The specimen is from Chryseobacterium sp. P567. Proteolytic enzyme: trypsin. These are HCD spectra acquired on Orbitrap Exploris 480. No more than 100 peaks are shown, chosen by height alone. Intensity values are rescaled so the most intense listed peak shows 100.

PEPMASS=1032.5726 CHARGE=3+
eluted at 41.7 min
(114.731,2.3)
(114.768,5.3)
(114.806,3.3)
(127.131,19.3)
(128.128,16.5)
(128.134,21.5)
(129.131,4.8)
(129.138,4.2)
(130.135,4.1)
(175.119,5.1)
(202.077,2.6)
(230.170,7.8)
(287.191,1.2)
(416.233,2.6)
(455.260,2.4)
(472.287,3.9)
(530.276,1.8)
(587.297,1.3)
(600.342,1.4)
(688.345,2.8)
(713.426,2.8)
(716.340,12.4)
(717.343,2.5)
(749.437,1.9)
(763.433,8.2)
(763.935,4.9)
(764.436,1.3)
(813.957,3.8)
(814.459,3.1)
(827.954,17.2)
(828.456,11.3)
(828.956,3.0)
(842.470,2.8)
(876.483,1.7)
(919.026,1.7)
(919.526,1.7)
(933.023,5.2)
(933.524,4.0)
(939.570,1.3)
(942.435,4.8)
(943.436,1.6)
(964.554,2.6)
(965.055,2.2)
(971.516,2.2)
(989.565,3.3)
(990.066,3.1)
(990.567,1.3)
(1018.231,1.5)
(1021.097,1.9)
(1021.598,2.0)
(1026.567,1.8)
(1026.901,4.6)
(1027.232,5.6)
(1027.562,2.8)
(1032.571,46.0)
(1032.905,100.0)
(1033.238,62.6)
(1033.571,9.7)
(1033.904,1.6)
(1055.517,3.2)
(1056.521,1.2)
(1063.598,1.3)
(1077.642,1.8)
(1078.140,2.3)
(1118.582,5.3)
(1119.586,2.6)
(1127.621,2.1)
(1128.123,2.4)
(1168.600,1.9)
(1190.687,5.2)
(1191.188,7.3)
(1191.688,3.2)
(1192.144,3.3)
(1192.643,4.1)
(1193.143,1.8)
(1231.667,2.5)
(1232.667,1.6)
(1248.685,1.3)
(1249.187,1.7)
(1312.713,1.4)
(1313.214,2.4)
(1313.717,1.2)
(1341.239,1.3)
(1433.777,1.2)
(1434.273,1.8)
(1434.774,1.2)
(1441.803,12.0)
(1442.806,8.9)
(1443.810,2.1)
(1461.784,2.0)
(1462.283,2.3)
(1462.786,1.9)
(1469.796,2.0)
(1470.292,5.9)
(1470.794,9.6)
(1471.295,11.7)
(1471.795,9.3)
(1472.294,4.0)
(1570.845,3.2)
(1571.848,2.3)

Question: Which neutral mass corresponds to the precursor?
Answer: Subtract 1.00728 from the m/z and multiply the result by 3: 3094.696 Da.

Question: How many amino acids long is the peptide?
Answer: It contains 23 residues.

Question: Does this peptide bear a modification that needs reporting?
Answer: Modified: yes (a TMT 6/10/11-plex tag on the N-terminus and a TMT 6/10/11-plex tag on K10).

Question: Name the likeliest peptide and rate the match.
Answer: (+229.16)-GENGEPELIK(+229.16)EPLIFEEIQPTVR
Confidence in the match: 99%

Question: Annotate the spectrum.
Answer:
175.12 y1
472.29 y4
600.34 y5
713.43 y6
842.47 y7
971.52 y8
1118.58 y9
1231.67 y10
1441.80 y12
1570.85 y13
964.55 y14++
1021.10 y15++
1077.64 y16++
1190.69 y18++
287.19 b1
416.23 b2
530.28 b3
587.30 b4
716.34 b5
942.44 b7
1055.52 b8
1168.60 b9
763.43 b10++
827.95 b11++
876.48 b12++
933.02 b13++
989.57 b14++
1127.62 b16++
1192.14 b17++
1248.69 b18++
1312.71 b19++
455.26 y4-NH3
688.35 a5
1026.57 prec-H2O+++
1026.90 prec-NH3+++
1032.57 prec+++
939.57 int PELIK(+229.16)E
230.17 cleaved tag
127.13 reporter
128.13 reporter
128.13 reporter
129.13 reporter
129.14 reporter
130.14 reporter
717.34 b5 isotope
763.94 b10++ isotope
764.44 b10++ 2nd isotope
828.46 b11++ isotope
828.96 b11++ 2nd isotope
933.52 b13++ isotope
943.44 b7 isotope
965.06 y14++ isotope
990.07 b14++ isotope
990.57 b14++ 2nd isotope
1021.60 y15++ isotope
1027.23 prec-NH3+++ isotope
1027.56 prec-NH3+++ 2nd isotope
1032.91 prec+++ isotope
1033.24 prec+++ 2nd isotope
1033.57 prec+++ 3rd isotope
1056.52 b8 isotope
1078.14 y16++ isotope
1119.59 y9 isotope
1128.12 b16++ isotope
1191.19 y18++ isotope
1191.69 y18++ 2nd isotope
1192.64 b17++ isotope
1193.14 b17++ 2nd isotope
1232.67 y10 isotope
1249.19 b18++ isotope
1313.21 b19++ isotope
1313.72 b19++ 2nd isotope
1442.81 y12 isotope
1443.81 y12 2nd isotope
1571.85 y13 isotope